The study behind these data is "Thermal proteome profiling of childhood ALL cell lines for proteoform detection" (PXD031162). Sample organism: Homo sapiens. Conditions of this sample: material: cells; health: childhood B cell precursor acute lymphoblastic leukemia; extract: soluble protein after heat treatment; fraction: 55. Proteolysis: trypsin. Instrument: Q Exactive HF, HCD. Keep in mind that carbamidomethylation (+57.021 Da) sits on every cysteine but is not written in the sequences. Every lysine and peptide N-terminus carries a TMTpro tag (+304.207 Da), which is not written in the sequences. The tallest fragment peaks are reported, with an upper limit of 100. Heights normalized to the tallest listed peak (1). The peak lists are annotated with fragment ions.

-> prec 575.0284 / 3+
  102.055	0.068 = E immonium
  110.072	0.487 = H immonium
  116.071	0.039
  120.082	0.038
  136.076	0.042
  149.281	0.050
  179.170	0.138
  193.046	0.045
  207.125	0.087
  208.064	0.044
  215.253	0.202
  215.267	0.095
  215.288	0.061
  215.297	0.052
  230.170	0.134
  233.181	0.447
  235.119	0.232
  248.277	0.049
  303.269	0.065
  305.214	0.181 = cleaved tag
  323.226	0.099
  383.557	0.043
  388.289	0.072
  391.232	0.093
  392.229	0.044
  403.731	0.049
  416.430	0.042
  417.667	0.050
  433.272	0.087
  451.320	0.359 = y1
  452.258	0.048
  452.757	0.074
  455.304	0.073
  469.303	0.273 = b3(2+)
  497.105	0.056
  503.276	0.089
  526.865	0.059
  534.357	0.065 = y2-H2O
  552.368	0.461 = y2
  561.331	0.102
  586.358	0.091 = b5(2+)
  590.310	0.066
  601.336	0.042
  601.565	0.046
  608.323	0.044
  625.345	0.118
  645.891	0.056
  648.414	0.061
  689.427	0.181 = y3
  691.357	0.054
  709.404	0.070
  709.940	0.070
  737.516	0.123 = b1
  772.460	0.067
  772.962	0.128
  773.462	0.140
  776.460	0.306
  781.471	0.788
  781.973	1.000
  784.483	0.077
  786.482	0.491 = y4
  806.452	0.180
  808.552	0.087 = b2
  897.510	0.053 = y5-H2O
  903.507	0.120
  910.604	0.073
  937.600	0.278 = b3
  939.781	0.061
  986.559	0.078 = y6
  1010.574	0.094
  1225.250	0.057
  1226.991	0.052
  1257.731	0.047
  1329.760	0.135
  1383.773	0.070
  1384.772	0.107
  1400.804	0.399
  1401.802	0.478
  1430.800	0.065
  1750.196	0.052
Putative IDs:
#1 KAEPHTK [99%]
Molecular formula: C59[13C]21H134N14[15N]6O20
Mass error: +1.4 ppm
Cleavages seen: 6 of 6
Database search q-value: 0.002
Species: Homo sapiens